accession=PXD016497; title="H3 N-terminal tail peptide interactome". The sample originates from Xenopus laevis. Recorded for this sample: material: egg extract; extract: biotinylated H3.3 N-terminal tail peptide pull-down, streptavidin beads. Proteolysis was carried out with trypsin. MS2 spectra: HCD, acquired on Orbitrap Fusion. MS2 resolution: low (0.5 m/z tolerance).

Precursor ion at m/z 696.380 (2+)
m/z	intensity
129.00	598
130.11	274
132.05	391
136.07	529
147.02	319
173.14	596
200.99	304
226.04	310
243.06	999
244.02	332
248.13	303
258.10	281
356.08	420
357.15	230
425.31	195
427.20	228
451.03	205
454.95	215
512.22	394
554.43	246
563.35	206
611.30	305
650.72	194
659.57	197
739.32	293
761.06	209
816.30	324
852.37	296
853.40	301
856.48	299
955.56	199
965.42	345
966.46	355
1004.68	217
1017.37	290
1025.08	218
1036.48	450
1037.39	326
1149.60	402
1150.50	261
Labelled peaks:
| m/z | ion |
|---|---|
| 147.02 | y1 +K |
| 425.31 | y3 +YD |
| 512.22 | y4 +S |
| 611.30 | y5 +V |
| 739.32 | y6 +Q |
| 852.37 | y7 +L |
| 965.42 | y8 +I |
| 1036.48 | y9 +A |
| 1149.60 | y10 +L |
| 243.06 | b2 +NQ |
| 356.08 | b3 +L |
| 427.20 | b4 +A |
| 129.00 | y1-H2O |
| 226.04 | b2-NH3 |
| 136.07 | immonium Y |
| 1037.39 | y9 isotope |
| 1150.50 | y10 isotope |
Putative IDs:
* NQLAILQVSYDK (99%)
Formula: C62H102N16O20; Theoretical neutral mass: 1390.7456 Da; Share of listed intensity explained: 51%; Backbone bonds with an ion: 9 of 11; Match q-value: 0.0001; Protein match: Optineurin (optn.S, A1L2U3); Residues: 344-355; Protein's organism: Xenopus laevis; Measured neutral mass: 1390.745 Da; Order not shown by the fragments: N1-Q2, Y10-D11